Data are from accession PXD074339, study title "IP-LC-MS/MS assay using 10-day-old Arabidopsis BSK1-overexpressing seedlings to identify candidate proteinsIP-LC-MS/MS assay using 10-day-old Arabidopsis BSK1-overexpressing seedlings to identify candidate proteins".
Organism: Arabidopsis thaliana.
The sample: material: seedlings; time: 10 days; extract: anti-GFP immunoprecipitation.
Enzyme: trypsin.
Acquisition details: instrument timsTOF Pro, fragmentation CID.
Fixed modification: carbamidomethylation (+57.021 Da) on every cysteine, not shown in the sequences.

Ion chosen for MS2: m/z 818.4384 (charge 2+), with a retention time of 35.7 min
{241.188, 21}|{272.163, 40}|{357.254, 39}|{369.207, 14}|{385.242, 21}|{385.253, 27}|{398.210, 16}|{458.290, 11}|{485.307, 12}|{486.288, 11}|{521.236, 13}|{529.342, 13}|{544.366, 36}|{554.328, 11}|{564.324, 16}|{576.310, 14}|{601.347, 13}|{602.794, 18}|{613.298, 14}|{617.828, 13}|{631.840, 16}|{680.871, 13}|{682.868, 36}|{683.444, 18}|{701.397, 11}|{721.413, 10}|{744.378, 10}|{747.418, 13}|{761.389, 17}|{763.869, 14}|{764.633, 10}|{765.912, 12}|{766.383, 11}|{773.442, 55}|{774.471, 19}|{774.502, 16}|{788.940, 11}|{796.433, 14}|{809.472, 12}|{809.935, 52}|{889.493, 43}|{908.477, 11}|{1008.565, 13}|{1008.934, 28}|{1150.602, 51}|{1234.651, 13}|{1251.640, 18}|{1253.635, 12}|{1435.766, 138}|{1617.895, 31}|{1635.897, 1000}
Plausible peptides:
* TVALTNFDTERLQK	0.90
PTMs: none | Monoisotopic mass: 1634.8628 Da | Mass error: -0.3 ppm | Intensity explained: 24% | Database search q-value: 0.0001 | Observed mass: 1634.862 Da
Peaks accounted for: {"272.163": "b3", "357.254": "a4", "385.242": "b4", "486.288": "b5", "544.366": "y4", "682.868": "y11 2+", "747.418": "b7", "809.935": "parent-NH3 2+", "889.493": "y7", "1150.602": "y9", "1251.640": "y10", "1435.766": "y12"}